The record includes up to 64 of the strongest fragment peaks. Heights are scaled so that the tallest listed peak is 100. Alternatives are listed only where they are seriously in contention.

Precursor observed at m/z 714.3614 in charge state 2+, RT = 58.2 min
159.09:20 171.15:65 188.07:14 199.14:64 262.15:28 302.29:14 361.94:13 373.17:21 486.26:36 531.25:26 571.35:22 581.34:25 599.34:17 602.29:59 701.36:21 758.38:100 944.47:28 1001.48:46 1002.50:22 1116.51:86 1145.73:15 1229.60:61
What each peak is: 262.15 -> y2, 531.25 -> y5, 602.29 -> y6, 701.36 -> y7, 758.38 -> y8, 944.47 -> y9, 1001.48 -> y10, 1116.51 -> y11, 1229.60 -> y12, 199.14 -> b2, 171.15 -> a2, 159.09 -> imm. W
Sequence: VVIDGWGVAGPDSR
Certainty: 90%
Monoisotopic mass: 1426.7205 Da; Mass error: -8.6 ppm; Bond coverage: 9 of 13; Protein: 2,3-bisphosphoglycerate-independent phosphoglycerate mutase (AO090005001300, Q2UQD0); Residues: 11-24; Taxon: Aspergillus oryzae; Measured neutral mass: 1426.708 Da

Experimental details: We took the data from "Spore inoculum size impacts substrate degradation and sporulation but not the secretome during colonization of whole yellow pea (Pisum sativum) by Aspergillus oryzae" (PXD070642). The study's record names Lathyrus oleraceus and Aspergillus oryzae RIB40. Experimental condition: material: aqueous extract of colonized pea; time: 7 days; medium: whole yellow pea (solid-state fermentation). The sample was digested using trypsin. Run on Orbitrap Exploris 480.